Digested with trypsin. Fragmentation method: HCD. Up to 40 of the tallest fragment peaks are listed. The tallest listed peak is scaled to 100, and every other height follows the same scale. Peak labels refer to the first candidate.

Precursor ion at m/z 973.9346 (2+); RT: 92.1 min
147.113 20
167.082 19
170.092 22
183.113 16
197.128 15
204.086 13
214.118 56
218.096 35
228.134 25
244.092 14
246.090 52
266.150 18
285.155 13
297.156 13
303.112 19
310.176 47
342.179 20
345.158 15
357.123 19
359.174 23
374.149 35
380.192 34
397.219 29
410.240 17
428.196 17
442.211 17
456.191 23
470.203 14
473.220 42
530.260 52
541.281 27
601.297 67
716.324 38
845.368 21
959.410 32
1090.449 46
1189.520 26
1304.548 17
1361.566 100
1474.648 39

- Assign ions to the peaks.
  y12: 1361.566
y5: 601.297
internal VN: 214.118
y4: 530.260
internal NM: 246.090
y2: 310.176
y9: 1090.449
b5: 473.220
y6: 716.324
internal NM-CO: 218.096
y8: 959.410
y10: 1189.520
b3: 228.134
b5-NH3: 456.191
internal NMI: 359.174
y7: 845.368
b4: 342.179
y1: 147.113
y11: 1304.548
internal VNM: 345.158
internal NE: 244.092
internal AVN: 285.155

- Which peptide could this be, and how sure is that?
  #1 GAVNMIGDVMNEDAGYYK (99%)